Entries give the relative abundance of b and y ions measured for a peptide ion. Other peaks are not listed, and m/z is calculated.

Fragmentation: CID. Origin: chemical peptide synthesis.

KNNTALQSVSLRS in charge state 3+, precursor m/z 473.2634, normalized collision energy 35
```text
243.145|2 b2
262.151|4 y2
265.140|1 b5^2
281.171|3 y5^2
321.682|9 b6^2
324.687|4 y6^2
357.188|2 b3
375.235|12 y3
385.711|17 b7^2
388.717|6 y7^2
429.227|15 b8^2
445.259|59 y8^2
458.236|7 b4
462.267|100 y4
478.762|11 b9^2
480.777|1 y9^2
522.278|17 b10^2
529.273|14 b5
561.336|17 y5
578.820|7 b11^2
588.323|2 y11^2
642.357|16 b6
645.344|2 y12^2
648.367|23 y6
656.870|60 b12^2
770.416|6 b7
776.426|2 y7
857.448|2 b8
```

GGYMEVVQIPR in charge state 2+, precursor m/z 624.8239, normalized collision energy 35
```text
272.172|64 y2
278.114|7 b3
385.256|49 y3
409.154|5 b4
486.271|6 y8^2
513.314|52 y4
538.197|16 b5
567.802|5 y9^2
612.383|59 y5
637.265|26 b6
711.451|35 y6
736.333|45 b7
840.494|33 y7
864.392|42 b8
971.534|8 y8
977.476|100 b9
1074.529|2 b10
```

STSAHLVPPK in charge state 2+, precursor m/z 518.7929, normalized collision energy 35
```text
189.087|2 b2
244.166|10 y2
341.218|100 y3
345.719|3 y6^2
347.156|1 b4
348.687|2 b7^2
381.237|3 y7^2
397.214|5 b8^2
424.753|17 y8^2
440.287|10 y4
445.740|3 b9^2
475.277|5 y9^2
484.215|5 b5
553.371|4 y5
597.299|11 b6
690.430|7 y6
696.367|85 b7
761.467|5 y7
793.420|4 b8
848.499|9 y8
890.473|2 b9
```

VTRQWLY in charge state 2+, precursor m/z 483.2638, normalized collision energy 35
```text
182.081|54 y1
201.123|5 b2
295.165|14 y2
336.185|4 b5^2
357.224|8 b3
392.727|67 b6^2
609.303|2 y4
671.362|17 b5
765.404|17 y5
784.446|100 b6
```

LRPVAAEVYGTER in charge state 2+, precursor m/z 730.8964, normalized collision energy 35
```text
270.192|14 b2
304.162|1 y2
427.206|1 y7^2
462.231|6 y4
462.725|1 y8^2
466.314|2 b4
498.243|3 y9^2
500.285|3 b9^2
537.351|2 b5
547.777|1 y10^2
579.319|1 b11^2
596.304|7 y11^2
608.388|9 b6
625.294|12 y5
643.841|2 b12^2
674.354|6 y12^2
724.362|11 y6
737.430|7 b7
836.499|9 b8
853.405|4 y7
924.442|10 y8
995.479|16 y9
999.562|12 b9
1056.584|4 b10
1094.548|2 y10
1157.631|3 b11
1191.600|100 y11
1286.674|16 b12
```

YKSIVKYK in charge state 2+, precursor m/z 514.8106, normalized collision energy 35
```text
246.644|12 b4^2
292.166|35 b2
310.176|7 y2
369.231|2 y6^2
379.198|5 b3
433.279|11 y7^2
438.271|5 y3
441.758|4 b7^2
492.282|13 b4
537.340|9 y4
591.350|9 b5
650.424|11 y5
719.445|17 b6
737.456|100 y6
865.551|3 y7
882.508|7 b7
```

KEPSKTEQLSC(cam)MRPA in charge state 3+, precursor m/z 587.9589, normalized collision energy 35
```text
258.145|2 b2
343.209|2 y3
474.249|3 y4
521.282|2 b9^2
564.798|2 b10^2
570.325|5 b5
634.280|5 y5
660.824|4 y11^2
671.372|1 b6
704.340|2 y12^2
721.312|12 y6
752.866|100 y13^2
788.385|4 b13^2
800.415|2 b7
817.387|21 y14^2
834.396|4 y7
962.455|2 y8
1192.545|1 y10
```

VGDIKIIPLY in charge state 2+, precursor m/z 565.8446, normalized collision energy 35
```text
182.081|14 y1
272.124|3 b3
295.165|5 y2
385.208|3 b4
392.218|83 y3
418.766|21 b8^2
475.308|21 b9^2
505.302|6 y4
513.303|2 b5
618.386|1 y5
626.387|5 b6
739.471|100 b7
746.481|5 y6
836.524|5 b8
859.565|2 y7
949.608|54 b9
974.592|2 y8
1031.614|2 y9
```

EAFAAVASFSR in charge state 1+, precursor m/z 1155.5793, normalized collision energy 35
```text
409.219|2 y3
419.193|3 b4
490.230|10 b5
496.251|6 y4
567.289|8 y5
589.298|10 b6
660.335|6 b7
666.357|5 y6
737.394|8 y7
747.367|3 b8
808.431|7 y8
955.500|11 y9
981.468|2 b10
1026.537|100 y10
```

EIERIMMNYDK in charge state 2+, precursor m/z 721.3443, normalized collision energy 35
```text
262.140|30 y2
425.203|33 y3
528.278|15 b4
535.760|37 y8^2
539.246|37 y4
590.778|7 b9^2
600.281|7 y9^2
641.362|15 b5
648.292|11 b10^2
656.823|78 y10^2
670.286|48 y5
772.402|56 b6
801.327|26 y6
903.443|52 b7
914.411|26 y7
1017.486|59 b8
1070.512|7 y8
1180.549|85 b9
1199.555|4 y9
1295.576|100 b10
```

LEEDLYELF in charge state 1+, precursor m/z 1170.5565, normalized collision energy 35
```text
487.203|1 b4
571.276|2 y4
600.288|6 b5
684.360|1 y5
763.351|14 b6
892.393|41 b7
928.430|2 y7
1005.478|100 b8
```

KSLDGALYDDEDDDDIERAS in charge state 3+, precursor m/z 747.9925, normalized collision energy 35
```text
333.188|18 y3
444.245|11 b4
460.701|3 y8^2
462.231|42 y4
482.243|2 b9^2
518.215|2 y9^2
539.756|6 b10^2
572.304|13 b6
575.315|18 y5
582.736|6 y10^2
604.278|16 b11^2
640.250|3 y11^2
661.791|21 b12^2
685.388|35 b7
690.342|27 y6
697.763|13 y12^2
719.304|27 b13^2
776.818|18 b14^2
779.295|16 y13^2
805.369|16 y7
834.331|45 b15^2
835.837|11 y14^2
848.451|18 b8
890.873|42 b16^2
899.866|3 y16^2
920.396|13 y8
955.395|37 b17^2
957.380|3 y17^2
963.478|11 b9
1033.445|100 b18^2
1035.422|15 y9
1057.438|3 y19^2
1068.964|61 b19^2
1078.505|8 b10
1164.465|2 y10
1207.548|6 b11
1279.492|2 y11
1322.575|2 b12
1394.519|2 y12
```